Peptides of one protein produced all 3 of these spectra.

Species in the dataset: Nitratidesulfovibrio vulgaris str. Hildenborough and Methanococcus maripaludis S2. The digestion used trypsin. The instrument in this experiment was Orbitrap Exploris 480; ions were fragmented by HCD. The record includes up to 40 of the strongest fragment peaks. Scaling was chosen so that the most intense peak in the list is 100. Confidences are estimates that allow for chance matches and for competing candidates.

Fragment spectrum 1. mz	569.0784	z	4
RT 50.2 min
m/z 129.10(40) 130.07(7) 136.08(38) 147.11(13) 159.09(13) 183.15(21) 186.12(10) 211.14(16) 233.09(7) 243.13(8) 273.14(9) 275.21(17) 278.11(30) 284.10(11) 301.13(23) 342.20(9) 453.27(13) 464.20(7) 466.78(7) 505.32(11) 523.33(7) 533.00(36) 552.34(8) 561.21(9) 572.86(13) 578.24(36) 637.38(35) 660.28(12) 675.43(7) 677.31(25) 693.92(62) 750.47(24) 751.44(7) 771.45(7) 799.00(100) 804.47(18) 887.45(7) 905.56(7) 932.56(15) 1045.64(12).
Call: YNWNVPILEVLKEAVMVKK
Conf.: confident, 99%
Explained peaks: 147.11: y1 +K, 275.21: y2 +K, 505.32: y4 +MV, 675.43: y6 +AV, 804.47: y7 +E, 932.56: y8 +K, 466.78: y8++, 1045.64: y9 +L, 523.33: y9++, 572.86: y10++ +V, 637.38: y11++ +E, 693.92: y12++ +L, 750.47: y13++ +I, 799.00: y14++ +P, 533.00: y14+++, 278.11: b2 +YN, 464.20: b3 +W, 578.24: b4 +N, 677.31: b5 +V, 887.45: b7 +PI, 129.10: y1-H2O, 561.21: b4-NH3, 660.28: b5-NH3, 183.15: internal PI-CO, 211.14: internal PI, 243.13: internal LE, 273.14: internal NW-CO, 301.13: internal NW, 342.20: internal LEV, 453.27: internal PILE, 552.34: internal PILEV, 136.08: immonium Y, 159.09: immonium W

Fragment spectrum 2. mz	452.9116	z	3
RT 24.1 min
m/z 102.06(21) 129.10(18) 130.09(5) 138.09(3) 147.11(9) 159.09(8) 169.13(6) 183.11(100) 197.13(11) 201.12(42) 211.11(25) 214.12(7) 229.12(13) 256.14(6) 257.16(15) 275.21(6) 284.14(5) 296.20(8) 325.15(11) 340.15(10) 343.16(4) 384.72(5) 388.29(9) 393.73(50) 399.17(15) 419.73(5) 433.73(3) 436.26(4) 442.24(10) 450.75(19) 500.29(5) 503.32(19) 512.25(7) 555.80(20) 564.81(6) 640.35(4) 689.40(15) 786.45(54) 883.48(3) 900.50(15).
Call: EVEVNPWDIKK
Conf.: confident, 99%
Explained peaks: 147.11: y1 +K, 275.21: y2 +K, 388.29: y3 +I, 503.32: y4 +D, 689.40: y5 +W, 786.45: y6 +P, 393.73: y6++, 900.50: y7 +N, 450.75: y7++, 500.29: y8++ +V, 564.81: y9++ +E, 229.12: b2 +EV, 129.10: y1-H2O, 130.09: y1-NH3, 384.72: y6-H2O++, 883.48: y7-NH3, 442.24: y7-NH3++, 555.80: y9-H2O++, 211.11: b2-H2O, 340.15: b3-H2O, 102.06: a1, 201.12: a2, 214.12: internal VN, 256.14: internal PW-CO, 284.14: internal PW, 325.15: internal EVN-H2O, 343.16: internal EVN, 399.17: internal PWD, 512.25: internal PWDI, 640.35: internal PWDIK, 159.09: immonium W

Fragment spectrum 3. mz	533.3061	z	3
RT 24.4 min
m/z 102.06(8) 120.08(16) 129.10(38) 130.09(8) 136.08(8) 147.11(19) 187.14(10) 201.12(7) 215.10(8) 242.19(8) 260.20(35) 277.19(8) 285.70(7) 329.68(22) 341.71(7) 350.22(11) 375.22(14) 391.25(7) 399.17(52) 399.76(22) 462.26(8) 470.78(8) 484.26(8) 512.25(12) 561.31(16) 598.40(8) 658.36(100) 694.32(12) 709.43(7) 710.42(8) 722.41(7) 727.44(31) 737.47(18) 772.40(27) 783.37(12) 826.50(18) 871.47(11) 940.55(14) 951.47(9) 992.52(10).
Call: KLKEVEVNPWDIK
Conf.: fairly confident, 90%
Alternatives: KIKELDVNPWDIK [doubtful, 5%]
Explained peaks (best match): 147.11: y1 +K, 260.20: y2 +I, 375.22: y3 +D, 561.31: y4 +W, 658.36: y5 +P, 329.68: y5++, 772.40: y6 +N, 871.47: y7 +V, 242.19: b2 +KL, 598.40: b5 +KEV, 727.44: b6 +E, 826.50: b7 +V, 940.55: b8 +N, 470.78: b8++, 129.10: y1-H2O, 130.09: y1-NH3, 709.43: b6-H2O, 462.26: b8-NH3++, 399.17: internal PWD, 512.25: internal PWDI, 102.06: immonium E

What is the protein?
Conserved archaeal protein (MMP0083, Q6M135, Methanococcus maripaludis).

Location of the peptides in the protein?
YNWNVPILEVLKEAVMVKK (168-186), KLKEVEVNPWDIK (240-252), EVEVNPWDIKK (243-253).

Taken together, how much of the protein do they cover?
Coverage by residue: 33 of 359 (9%).